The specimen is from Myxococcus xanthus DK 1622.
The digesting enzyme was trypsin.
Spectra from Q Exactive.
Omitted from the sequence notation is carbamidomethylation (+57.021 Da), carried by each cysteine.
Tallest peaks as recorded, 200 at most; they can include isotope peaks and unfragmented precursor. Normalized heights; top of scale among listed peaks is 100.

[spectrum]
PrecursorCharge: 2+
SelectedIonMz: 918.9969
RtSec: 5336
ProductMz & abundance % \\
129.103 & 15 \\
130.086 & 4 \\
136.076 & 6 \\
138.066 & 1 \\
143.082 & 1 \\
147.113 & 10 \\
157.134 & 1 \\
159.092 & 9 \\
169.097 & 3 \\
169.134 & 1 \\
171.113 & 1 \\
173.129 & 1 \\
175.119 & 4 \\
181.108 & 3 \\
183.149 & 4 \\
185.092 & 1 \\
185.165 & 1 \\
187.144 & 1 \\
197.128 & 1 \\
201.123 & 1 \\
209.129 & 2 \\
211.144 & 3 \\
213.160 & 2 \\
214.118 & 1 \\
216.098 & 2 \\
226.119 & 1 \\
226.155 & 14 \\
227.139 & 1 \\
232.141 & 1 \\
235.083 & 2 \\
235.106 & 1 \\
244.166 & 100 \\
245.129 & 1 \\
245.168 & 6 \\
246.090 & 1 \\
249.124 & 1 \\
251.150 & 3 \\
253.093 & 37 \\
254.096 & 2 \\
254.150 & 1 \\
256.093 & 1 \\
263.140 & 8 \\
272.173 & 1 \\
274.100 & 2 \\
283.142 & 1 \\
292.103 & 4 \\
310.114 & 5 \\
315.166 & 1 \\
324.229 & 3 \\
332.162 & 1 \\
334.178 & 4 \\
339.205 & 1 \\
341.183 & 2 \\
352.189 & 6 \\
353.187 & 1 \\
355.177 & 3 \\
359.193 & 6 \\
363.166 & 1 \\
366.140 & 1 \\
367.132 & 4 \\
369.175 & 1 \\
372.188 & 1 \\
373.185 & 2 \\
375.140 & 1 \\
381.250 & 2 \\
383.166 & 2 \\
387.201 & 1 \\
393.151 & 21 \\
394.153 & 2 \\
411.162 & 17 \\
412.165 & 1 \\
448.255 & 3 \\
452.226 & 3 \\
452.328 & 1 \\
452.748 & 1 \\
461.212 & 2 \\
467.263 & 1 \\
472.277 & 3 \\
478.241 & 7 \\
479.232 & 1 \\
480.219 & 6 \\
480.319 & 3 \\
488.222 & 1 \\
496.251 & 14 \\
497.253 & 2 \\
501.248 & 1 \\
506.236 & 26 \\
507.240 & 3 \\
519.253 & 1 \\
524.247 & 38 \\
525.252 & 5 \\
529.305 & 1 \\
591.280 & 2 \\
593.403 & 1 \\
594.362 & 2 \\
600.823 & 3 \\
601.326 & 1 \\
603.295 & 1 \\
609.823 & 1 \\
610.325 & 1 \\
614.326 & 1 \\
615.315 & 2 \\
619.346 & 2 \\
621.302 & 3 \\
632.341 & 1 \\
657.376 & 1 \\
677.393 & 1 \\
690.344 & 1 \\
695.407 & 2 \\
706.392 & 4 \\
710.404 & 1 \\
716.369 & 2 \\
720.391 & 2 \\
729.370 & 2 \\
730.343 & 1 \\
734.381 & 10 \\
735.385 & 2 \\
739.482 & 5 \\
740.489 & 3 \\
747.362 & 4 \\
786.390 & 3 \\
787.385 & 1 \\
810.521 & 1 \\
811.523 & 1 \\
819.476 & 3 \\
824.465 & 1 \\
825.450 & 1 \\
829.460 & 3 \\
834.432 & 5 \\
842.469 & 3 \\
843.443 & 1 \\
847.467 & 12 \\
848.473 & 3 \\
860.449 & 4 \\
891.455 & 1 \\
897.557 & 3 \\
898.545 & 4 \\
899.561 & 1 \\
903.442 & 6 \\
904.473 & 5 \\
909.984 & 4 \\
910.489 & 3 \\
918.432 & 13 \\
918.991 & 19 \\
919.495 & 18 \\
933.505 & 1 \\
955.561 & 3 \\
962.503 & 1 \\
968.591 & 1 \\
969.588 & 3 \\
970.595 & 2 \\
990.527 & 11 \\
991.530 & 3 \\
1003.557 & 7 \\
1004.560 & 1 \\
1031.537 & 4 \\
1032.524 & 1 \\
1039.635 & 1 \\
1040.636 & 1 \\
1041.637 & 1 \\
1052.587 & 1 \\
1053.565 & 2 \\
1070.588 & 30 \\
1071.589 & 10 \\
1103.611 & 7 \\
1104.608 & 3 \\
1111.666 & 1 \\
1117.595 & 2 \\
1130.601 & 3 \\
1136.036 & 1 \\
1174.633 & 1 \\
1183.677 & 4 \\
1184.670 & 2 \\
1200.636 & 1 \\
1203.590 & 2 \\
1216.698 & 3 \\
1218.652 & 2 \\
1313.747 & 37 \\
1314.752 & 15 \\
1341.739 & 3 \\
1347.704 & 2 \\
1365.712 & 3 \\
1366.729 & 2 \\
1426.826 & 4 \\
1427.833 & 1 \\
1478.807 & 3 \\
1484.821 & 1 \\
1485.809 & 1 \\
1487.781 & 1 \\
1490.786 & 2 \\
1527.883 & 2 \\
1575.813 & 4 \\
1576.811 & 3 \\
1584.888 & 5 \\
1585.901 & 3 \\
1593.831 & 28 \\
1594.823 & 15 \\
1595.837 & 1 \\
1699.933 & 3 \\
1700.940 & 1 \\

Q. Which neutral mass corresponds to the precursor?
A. M = (m/z − 1.00728) × 2 = 1835.979 Da.

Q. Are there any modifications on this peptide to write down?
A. Negative.

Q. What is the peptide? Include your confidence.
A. HDGTLPIIGVNTFLDPK, near certain

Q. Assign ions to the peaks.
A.
129.103  y1-H2O
130.086  y1-NH3
147.113  y1
171.113  internal IG
183.149  internal LP-CO
211.144  internal LP
214.118  internal VN
216.098  internal NT
226.155  y2-H2O
227.139  y2-NH3
235.083  b2-H2O
244.166  y2
245.168  y2 iso1
249.124  internal TF
253.093  b2
254.096  b2 iso1
292.103  b3-H2O
310.114  b3
315.166  internal VNT
324.229  internal LPI
341.183  y3-H2O
359.193  y3
363.166  internal NTF
372.188  internal GVNT
381.250  internal PIIG
383.166  a4
393.151  b4-H2O
394.153  b4-H2O iso1
411.162  b4
412.165  b4 iso1
452.748  b9++
472.277  y4
480.319  internal PIIGV
496.251  a5
497.253  a5 iso1
506.236  b5-H2O
507.240  b5-H2O iso1
524.247  b5
525.252  b5 iso1
594.362  internal PIIGVN
600.823  b12-H2O++
601.326  b12-H2O++ iso1
603.295  b6-H2O
609.823  b12++
610.325  b12++ iso1
619.346  y5
621.302  b6
657.376  y12++
706.392  a7
716.369  b7-H2O
720.391  y6
734.381  b7
735.385  b7 iso1
819.476  a8
829.460  b8-H2O
834.432  y7
847.467  b8
848.473  b8 iso1
909.984  p-H2O++
910.489  p-H2O++ iso1
918.991  p++
919.495  p++ iso1
933.505  y8
990.527  y9
991.530  y9 iso1
1003.557  b10
1004.560  b10 iso1
1103.611  y10
1104.608  y10 iso1
1117.595  b11
1200.636  b12-H2O
1216.698  y11
1218.652  b12
1313.747  y12
1314.752  y12 iso1
1347.704  b13-H2O
1365.712  b13
1426.826  y13
1427.833  y13 iso1
1478.807  b14
1527.883  y14
1575.813  b15-H2O
1576.811  b15-H2O iso1
1584.888  y15
1585.901  y15 iso1
1593.831  b15
1594.823  b15 iso1
1595.837  b15 iso2
1699.933  y16
1700.940  y16 iso1
Likely interfering peptide: VIVNTEAVVEPSPAYAAAASAPVIVVGR/3 at m/z 917.51, with y1 175.119, b2 213.160, y2 232.141, y7 739.482, y8 810.521, y9 897.557, y10 968.591